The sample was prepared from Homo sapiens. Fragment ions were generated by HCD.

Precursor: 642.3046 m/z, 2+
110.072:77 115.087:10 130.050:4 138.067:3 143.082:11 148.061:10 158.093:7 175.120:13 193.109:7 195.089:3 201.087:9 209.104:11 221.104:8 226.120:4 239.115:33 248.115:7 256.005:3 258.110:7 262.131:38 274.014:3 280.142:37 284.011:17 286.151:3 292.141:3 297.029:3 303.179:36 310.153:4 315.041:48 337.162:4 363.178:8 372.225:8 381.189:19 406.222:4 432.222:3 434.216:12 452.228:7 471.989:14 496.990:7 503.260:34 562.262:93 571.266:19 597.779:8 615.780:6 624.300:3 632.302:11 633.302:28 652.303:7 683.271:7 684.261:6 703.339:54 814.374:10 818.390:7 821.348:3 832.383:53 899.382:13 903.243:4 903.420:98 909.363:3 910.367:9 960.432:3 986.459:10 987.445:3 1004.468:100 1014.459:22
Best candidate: AAHTAEAQ(deam)AEAGR
Estimated probability: 99%
Also possible: n/a
Modified residues: deamidation on Q8 | Elemental formula: C51H82N18O21 | Theoretical neutral mass: 1282.5902 Da | Precursor mass error: +3.5 ppm | Matched intensity: 79% | Bonds covered: 10 of 12 | Protein: Transcription factor E4F1 (E4F1, Q66K89) | Location: 11-23 | Organism: Homo sapiens | Observed mass: 1282.595 Da
Peaks accounted for: 110.072 -> imm. H, 115.087 -> a2+, 143.082 -> b2+, 158.093 -> y1-NH3+, 175.120 -> y1+, 201.087 -> int. AE, 209.104 -> int. AH, 221.104 -> int. HT-H2O, 239.115 -> int. HT, 258.110 -> int. EAG, 262.131 -> b3-H2O+, 280.142 -> b3+, 286.151 -> y3-NH3+, 292.141 -> int. AHT-H2O, 303.179 -> y3+, 310.153 -> int. AHT, 363.178 -> b4-H2O+, 381.189 -> b4+, 432.222 -> y4+, 434.216 -> b5-H2O+, 452.228 -> b5+, 503.260 -> y5+, 562.262 -> y11-H2O++, 571.266 -> y11++, 597.779 -> y12-H2O++, 632.302 -> y6+, 633.302 -> parent-H2O++, 652.303 -> b7+, 703.339 -> y7+, 814.374 -> y8-H2O+, 832.383 -> y8+, 903.420 -> y9+, 986.459 -> y10-H2O+, 987.445 -> y10-NH3+, 1004.468 -> y10+